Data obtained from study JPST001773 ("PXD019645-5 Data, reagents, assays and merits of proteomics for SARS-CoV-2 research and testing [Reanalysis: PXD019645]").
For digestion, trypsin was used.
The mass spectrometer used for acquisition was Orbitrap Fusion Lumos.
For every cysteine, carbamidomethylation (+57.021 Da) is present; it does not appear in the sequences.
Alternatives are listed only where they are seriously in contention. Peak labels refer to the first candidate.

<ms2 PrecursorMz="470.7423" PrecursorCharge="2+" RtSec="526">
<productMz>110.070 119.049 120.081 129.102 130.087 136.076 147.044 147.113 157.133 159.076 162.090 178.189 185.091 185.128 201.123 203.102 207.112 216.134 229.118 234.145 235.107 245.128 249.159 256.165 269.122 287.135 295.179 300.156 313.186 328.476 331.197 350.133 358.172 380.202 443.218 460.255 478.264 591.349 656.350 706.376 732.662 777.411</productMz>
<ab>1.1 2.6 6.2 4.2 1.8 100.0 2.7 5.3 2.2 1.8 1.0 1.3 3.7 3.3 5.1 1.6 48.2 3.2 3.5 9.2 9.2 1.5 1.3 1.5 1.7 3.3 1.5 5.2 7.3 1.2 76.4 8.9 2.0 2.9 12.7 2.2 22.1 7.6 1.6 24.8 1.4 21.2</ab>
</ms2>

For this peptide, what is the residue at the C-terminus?
Lysine (K)

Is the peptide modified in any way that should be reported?
No, none to report.

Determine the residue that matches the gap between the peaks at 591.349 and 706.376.
It works out to 115.027, which fits aspartate (D) (residue mass 115.027).

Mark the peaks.
immonium F = 120.081, y1-H2O = 129.102, y1-NH3 = 130.087, immonium Y = 136.076, y1 = 147.113, PS internal = 185.091, DI-CO internal = 201.123, a2 = 207.112, y2-H2O = 216.134, DI internal = 229.118, y2 = 234.145, b2 = 235.107, FP internal = 245.128, ADI internal = 300.156, y3-H2O = 313.186, y3 = 331.197, b3 = 350.133, y7-H2O++ = 380.202, y4-H2O = 460.255, y4 = 478.264, y5 = 591.349, y6 = 706.376, y7 = 777.411

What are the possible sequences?
1. YADIFPSK, probability 0.99

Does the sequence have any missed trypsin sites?
None present.

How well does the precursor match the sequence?
The calculated value is m/z 470.7424, and the resulting error is -0.1 ppm.

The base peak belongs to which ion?
m/z 136.076, ion immonium Y, the immonium ion of tyrosine.

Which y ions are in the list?
y1, y2, y3, y4, y5, y6 and y7.